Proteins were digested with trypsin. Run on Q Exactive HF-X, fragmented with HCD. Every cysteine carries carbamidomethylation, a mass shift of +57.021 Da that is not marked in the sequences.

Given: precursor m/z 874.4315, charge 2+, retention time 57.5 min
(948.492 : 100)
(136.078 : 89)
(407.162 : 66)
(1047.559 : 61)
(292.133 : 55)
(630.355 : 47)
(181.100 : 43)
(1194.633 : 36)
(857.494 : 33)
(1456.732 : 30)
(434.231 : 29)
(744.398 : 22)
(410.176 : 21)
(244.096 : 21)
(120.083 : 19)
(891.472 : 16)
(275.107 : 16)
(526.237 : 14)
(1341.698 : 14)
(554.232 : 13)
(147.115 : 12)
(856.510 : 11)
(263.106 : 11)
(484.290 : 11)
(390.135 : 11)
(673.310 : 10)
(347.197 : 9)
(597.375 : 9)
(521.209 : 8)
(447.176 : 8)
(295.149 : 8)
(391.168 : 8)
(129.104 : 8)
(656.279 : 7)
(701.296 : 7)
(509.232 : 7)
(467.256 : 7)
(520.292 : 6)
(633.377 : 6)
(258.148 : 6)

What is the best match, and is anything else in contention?
1. YQDFFVGFNPVSAEK [0.99]

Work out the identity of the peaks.
120.083: imm. F
129.104: y1-H2O
136.078: imm. Y
147.115: y1
244.096: internal QD
258.148: y2-H2O
263.106: internal DF
275.107: b2-NH3
292.133: b2
295.149: internal FF
347.197: y3
390.135: b3-NH3
391.168: internal QDF
407.162: b3
410.176: internal DFF
434.231: y4
526.237: a4
554.232: b4
630.355: y6
673.310: a5
701.296: b5
744.398: y7
891.472: y8
948.492: y9
1047.559: y10
1194.633: y11
1341.698: y12
1456.732: y13

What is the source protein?
Short chain dehydrogenase (CKN69_00605, A0A5F0MHU1, Carnobacterium divergens), residues 165 to 179.

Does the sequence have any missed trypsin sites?
No missed sites.